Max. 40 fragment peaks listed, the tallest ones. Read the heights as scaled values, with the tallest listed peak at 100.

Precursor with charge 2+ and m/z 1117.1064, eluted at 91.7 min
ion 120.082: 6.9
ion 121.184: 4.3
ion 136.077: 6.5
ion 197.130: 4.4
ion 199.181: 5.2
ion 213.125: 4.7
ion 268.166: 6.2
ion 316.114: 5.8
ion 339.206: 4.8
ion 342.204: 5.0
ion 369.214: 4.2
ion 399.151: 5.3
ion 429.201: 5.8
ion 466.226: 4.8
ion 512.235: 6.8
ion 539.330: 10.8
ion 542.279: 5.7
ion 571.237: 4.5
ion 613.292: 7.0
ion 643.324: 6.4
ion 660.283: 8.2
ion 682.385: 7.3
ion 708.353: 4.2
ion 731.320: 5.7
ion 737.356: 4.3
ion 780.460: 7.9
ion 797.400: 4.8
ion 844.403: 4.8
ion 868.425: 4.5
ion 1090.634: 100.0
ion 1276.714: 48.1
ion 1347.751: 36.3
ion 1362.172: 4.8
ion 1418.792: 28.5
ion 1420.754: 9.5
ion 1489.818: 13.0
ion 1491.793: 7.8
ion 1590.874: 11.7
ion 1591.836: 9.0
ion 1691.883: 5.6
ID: LIDAETTAAAWPNVAAVSITGR[+6.0201]
Reliability: almost certain, 99%
Modifications: a heavy SILAC label on R22
Theoretical neutral mass: 2232.1846 Da
Cleavages seen: 11 of 21
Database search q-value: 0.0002
Protein: Triokinase/FMN cyclase (TKFC, Q3LXA3)
Protein positions: 326-347
Species: Homo sapiens
Measured neutral mass: 2232.198 Da
Stretches of unproven order: L1-D3, A4-E5, P12-V14, A15-V17, S18-I19, T20-R22
Ion assignments: {"199.18": "a2", "316.11": "internal DAE", "339.21": "y3", "342.20": "b3", "429.20": "internal IDAE", "539.33": "y5", "542.28": "b5", "643.32": "b6", "780.46": "y8", "797.40": "b8-18", "868.43": "b9-18", "1090.63": "y11", "1276.71": "y12", "1347.75": "y13", "1418.79": "y14", "1489.82": "y15", "1590.87": "y16"}

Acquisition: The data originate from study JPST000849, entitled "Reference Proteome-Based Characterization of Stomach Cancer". Species: Homo sapiens. Recorded for this sample: strain: SNU-16; material: cells; health: stomach cancer; fraction: fraction 6. Proteolysis: trypsin. Acquisition details: instrument Q Exactive, fragmentation HCD.